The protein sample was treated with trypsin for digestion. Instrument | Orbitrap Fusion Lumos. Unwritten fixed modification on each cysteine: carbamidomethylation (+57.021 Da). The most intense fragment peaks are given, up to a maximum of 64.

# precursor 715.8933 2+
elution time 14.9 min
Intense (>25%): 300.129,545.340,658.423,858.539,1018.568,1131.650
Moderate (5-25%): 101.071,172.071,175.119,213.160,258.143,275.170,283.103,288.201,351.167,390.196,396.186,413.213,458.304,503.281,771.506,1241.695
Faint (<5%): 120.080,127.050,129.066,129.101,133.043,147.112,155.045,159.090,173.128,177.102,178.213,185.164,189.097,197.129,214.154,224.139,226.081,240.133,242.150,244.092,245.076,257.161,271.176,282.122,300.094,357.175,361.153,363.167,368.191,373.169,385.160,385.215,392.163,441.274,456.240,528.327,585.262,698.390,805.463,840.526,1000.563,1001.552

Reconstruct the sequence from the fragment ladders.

Converting the precursor at m/z 715.8933 (2+) to neutral mass gives 1429.772 Da.

y ladder, starting at 19.018 for water plus a proton, read from the C-terminus:
y1 175.119: +156.101 = R
y2 288.201: +113.082 = L/I
y4 458.304: +170.103 = a gap (could be A + V, or G + L/I, in either order)
y5 545.340: +87.036 = S
y6 658.423: +113.083 = L/I
y7 771.506: +113.083 = L/I
y8 858.539: +87.033 = S
y9 1018.568: +160.029 = C(+57.02)
y10 1131.650: +113.082 = L/I
Step from the final y ion to the whole peptide (MH+): 299.13 = residues left unassigned

b ladder, read from the N-terminal end, beginning with a proton (1.007):
b2 172.071: +171.064 = a gap (could be G + N, in either order)
b3 300.129: +128.058 = Q
b4 413.213: +113.084 = L/I

These steps get as far as <171.064>QLCSLLS<170.103>LR, leaving the gaps open. L is written for L/I.

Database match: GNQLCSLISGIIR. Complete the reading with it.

Gap 171.064 -> GN (171.064)
Gap 170.103 -> GI (170.106)
The peptide's calculated mass is 1429.771 Da.

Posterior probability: 99%
Assignments:
1018.568	y_9
858.539	y_8
1131.650	y_10
545.340	y_5
658.423	y_6
300.129	b_3
101.071	imm. Q
771.506	y_7
172.071	b_2
283.103	b_3-NH3
1241.695	y_11-H2O
413.213	b_4
458.304	y_4
258.143	internal-ISG
175.119	y_1
288.201	y_2
396.186	b_4-NH3
361.153	internal-LCS
271.176	y_2-NH3
214.154	internal-QL-CO
840.526	y_8-H2O
282.122	b_3-H2O
242.150	internal-QL
155.045	b_2-NH3
133.043	imm. C(cam)
1000.563	y_9-H2O
385.215	a_4
240.133	internal-ISG-H2O